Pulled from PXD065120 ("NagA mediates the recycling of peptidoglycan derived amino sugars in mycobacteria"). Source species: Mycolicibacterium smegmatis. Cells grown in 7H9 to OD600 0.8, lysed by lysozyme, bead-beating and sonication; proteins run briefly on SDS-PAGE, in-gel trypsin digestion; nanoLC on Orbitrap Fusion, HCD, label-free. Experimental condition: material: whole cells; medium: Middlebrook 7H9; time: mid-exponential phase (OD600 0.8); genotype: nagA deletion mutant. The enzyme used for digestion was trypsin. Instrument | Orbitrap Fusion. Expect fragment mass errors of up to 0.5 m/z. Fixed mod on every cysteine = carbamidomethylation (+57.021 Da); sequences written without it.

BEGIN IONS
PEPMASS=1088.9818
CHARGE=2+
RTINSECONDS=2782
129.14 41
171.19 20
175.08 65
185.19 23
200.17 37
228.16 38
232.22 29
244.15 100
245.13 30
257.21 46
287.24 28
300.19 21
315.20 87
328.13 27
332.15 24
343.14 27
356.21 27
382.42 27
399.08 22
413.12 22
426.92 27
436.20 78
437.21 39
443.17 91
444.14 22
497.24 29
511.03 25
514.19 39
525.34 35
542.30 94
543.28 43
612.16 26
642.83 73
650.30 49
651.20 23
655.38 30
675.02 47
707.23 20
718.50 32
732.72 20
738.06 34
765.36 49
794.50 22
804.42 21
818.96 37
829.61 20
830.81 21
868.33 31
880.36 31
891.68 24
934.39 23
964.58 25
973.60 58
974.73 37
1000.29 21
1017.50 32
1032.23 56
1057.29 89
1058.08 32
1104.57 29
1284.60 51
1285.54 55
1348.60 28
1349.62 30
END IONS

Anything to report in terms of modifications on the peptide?
Yes (oxidation on M11).

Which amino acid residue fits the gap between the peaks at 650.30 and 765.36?
Subtraction gives 115.06, which matches the residue mass of aspartate (D) (115.03).

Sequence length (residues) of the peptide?
Its length is 20 residues.

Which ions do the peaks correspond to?
175.08 y1+; 244.15 b3+; 315.20 b4+; 436.20 y3+; 443.17 b5+; 444.14 b5+ iso1; 542.30 b6+; 543.28 b6+ iso1; 650.30 y5+; 651.20 y5+ iso1; 655.38 b7+; 675.02 y11++; 718.50 y12++; 765.36 y6+; 880.36 y7+; 1017.50 y8+; 1104.57 y9+; 1348.60 y11+; 1349.62 y11+ iso1

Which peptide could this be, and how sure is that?
DAGAQVISSPM(+15.99)SHDDVDNFR
Match confidence: 0.99
Runners-up: none

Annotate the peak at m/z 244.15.
Peak at m/z 244.15, assigned b3+: the first 3 residues (DAG), charge 1+.

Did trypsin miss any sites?
There are none.

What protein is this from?
Molybdopterin molybdenumtransferase (MSMEG_0862, A0QQS7), residues 216 to 235 (not unique: other genes encoding it, 1).

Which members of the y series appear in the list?
y1, y3, y5, y6, y7, y8, y9, y11 and y12.